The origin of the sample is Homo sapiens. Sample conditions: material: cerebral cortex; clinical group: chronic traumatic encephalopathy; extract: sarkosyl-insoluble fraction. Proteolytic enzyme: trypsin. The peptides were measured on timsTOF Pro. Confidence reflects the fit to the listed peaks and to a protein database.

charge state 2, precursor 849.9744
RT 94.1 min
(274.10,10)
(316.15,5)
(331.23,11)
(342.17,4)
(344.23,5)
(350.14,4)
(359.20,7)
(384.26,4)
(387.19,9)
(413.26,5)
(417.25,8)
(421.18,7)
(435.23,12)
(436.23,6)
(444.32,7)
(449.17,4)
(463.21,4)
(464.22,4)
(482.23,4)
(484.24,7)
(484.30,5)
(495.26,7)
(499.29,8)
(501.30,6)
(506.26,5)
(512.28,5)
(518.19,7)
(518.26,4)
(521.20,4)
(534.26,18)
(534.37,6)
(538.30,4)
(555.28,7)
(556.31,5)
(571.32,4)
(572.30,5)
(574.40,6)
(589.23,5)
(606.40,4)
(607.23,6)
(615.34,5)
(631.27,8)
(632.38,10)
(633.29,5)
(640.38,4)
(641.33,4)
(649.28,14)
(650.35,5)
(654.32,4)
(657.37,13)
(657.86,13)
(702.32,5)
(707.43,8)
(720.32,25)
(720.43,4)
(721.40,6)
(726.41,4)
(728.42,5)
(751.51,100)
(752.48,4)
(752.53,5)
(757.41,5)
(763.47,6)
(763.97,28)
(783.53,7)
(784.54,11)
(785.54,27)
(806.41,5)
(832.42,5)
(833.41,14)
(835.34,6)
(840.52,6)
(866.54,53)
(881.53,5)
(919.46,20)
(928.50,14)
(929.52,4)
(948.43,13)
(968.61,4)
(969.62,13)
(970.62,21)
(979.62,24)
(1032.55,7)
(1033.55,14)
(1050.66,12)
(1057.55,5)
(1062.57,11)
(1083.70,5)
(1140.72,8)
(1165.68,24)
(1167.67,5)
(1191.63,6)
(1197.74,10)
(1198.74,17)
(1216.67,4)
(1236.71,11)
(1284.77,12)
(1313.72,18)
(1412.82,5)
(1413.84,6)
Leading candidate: LSDFADALDPPLLIAK
Probability correct: 99%
Mods: none
Molecular formula: C79H127N17O24
Calculated monoisotopic mass: 1697.9240 Da
Bond coverage: 9 of 15
Protein match: Sodium channel protein type 2 subunit alpha (SCN2A, Q99250)
Position in protein: 1818-1833
Species: Homo sapiens
Precursor neutral mass: 1697.934 Da
Order not shown by the fragments: L1-D3, P10-L12, I14-K16
Explained peaks: y3 at 331.23 | y4 at 444.32 | y7 at 751.51 | y8 at 866.54 | y9 at 979.62 | y10 at 1050.66 | y11 at 1165.68 | y12 at 1236.71 | b3 at 316.15 | b4 at 463.21 | b5 at 534.26 | b6 at 649.28 | b7 at 720.32 | b8 at 833.41 | b9 at 948.43 | b6-18 at 631.27 | b7-18 at 702.32 | a5 at 506.26 | DFAD internal at 449.17